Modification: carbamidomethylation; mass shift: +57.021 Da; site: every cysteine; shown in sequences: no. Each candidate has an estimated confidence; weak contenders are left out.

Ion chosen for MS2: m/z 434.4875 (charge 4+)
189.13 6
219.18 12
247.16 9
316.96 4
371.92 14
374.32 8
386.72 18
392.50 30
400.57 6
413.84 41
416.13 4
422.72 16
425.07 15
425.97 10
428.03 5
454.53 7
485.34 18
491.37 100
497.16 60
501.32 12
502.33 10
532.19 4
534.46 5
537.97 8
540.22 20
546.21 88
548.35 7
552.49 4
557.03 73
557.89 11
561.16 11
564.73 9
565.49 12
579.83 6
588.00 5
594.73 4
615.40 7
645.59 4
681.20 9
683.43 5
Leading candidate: VFQADAHHLTLQNIK
Confidence: confident, 99%
Modified residues: none
Mass error: -0.2 ppm
Backbone bonds with an ion: 6 of 14
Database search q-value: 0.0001
Protein match: Band 7 domain-containing protein (A0A8W8KLJ8)
Location: 71-85
Matched peaks: a2 219.18, b2 247.16, y3 374.32, y10³⁺ 392.50, y4-NH3 485.34, y13³⁺ 497.16, b9-H2O²⁺ 501.32, y14³⁺ 546.21, b5 or b10²⁺ 561.16, y10²⁺ 588.00, y5 615.40, y11²⁺ 645.59, y12²⁺ or b12²⁺ 681.20

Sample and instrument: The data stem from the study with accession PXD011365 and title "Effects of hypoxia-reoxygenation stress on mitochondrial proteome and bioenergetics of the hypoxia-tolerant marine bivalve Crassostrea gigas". The material is from Magallana gigas. Experimental condition: material: gill mitochondria; extract: phosphoprotein-enriched mitochondrial proteins. Enzyme used for proteolysis: trypsin. Expect fragment mass errors of up to 0.5 m/z.